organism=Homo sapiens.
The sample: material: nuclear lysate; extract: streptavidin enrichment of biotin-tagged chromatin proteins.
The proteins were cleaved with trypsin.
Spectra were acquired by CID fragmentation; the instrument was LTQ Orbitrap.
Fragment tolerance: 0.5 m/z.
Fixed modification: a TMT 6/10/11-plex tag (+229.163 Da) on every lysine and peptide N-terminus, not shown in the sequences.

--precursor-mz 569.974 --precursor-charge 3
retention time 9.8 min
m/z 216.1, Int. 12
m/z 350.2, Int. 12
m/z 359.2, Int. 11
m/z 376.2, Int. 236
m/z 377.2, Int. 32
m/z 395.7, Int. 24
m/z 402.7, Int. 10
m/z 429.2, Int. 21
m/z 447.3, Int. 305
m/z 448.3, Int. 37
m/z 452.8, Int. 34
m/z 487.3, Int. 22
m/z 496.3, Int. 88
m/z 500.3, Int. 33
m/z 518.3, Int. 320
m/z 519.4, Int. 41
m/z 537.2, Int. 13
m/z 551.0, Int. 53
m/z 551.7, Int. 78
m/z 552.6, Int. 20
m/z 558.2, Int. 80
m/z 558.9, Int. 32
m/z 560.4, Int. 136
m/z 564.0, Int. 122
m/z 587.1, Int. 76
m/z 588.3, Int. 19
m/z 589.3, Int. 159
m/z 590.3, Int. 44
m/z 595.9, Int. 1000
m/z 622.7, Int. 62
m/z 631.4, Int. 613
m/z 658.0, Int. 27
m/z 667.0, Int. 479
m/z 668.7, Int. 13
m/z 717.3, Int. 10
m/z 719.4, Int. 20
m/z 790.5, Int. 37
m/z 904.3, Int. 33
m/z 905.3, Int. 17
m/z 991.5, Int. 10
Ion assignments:
* 595.9 = b(10)++
* 631.4 = b(11)++
* 667.0 = b(12)++
* 518.3 = y(3)
* 447.3 = y(2)
* 376.2 = y(1)
* 589.3 = y(4)
* 560.4 = b(9)++
* 564.0 = parent-H2O+++
* 496.3 = b(8)++
* 590.3 = y(4) 13C
* 519.4 = y(3) 13C
* 790.5 = b(6)
* 448.3 = y(2) 13C
* 452.8 = b(7)++
* 904.3 = b(7)
* 500.3 = y(3)-H2O
* 377.2 = y(1) 13C
* 658.0 = b(12)-H2O++
* 395.7 = b(6)++
* 429.2 = y(2)-H2O
* 905.3 = b(7) 13C
* 991.5 = b(8)
Interpretation: AMTDAANSQAAAK
Estimated probability: 99%
Next best: none found
PTMs: only the fixed ones | Molecular formula: C65[13C]8H124N18[15N]2O24S | Calculated mass: 1706.9027 Da | Cleavages seen: 7 of 12 | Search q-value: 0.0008 | Protein match: Transcriptional repressor p66-beta (GATAD2B, Q8WXI9) | Protein positions: 341-353 | Organism: Homo sapiens | Measured neutral mass: 1706.900 Da